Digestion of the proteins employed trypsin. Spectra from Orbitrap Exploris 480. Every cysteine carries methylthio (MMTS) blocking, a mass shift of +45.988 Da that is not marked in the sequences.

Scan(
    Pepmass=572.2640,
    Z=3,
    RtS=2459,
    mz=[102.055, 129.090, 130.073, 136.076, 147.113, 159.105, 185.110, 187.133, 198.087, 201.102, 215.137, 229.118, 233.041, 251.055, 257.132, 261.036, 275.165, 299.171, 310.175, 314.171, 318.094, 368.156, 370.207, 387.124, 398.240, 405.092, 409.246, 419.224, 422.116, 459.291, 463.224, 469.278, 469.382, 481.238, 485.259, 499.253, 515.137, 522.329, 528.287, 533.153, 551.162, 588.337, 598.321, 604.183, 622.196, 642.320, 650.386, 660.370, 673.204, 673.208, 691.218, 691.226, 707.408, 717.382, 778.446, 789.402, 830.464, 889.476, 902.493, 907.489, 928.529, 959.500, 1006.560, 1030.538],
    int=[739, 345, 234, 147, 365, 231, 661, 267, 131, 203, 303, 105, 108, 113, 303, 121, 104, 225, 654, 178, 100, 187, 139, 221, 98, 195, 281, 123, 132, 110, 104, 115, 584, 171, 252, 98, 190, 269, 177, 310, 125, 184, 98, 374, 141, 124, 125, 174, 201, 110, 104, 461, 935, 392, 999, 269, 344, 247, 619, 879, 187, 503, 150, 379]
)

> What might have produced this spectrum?
ECGSQASVEAGQLVYK, 99%

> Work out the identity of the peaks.
y1: 147.113
y2: 310.175
y3: 409.246
y4: 522.329
y5: 650.386
y6: 707.408
y7: 778.446
y8: 907.489
y9: 1006.560
b5: 551.162
b6: 622.196
y8-H2O: 889.476
b2-H2O: 261.036
b4-H2O: 405.092
b5-H2O: 533.153
b6-H2O: 604.183
b7-H2O: 691.218
a1: 102.055
a2: 251.055
int. VE: 229.118
int. GQL: 299.171
int. AGQL: 370.207
int. GQLV: 398.240
int. CGSQ: 422.116
immonium Y: 136.076

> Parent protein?
Zona pellucida sperm-binding protein 3 (AOXY_G1256, A0AAD8LVY5, Acipenser oxyrinchus), residues 328 to 343 (shared; other genes: 3).

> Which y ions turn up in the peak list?
y1, y2, y3, y4, y5, y6, y7, y8 and y9.

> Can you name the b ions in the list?
b5 and b6.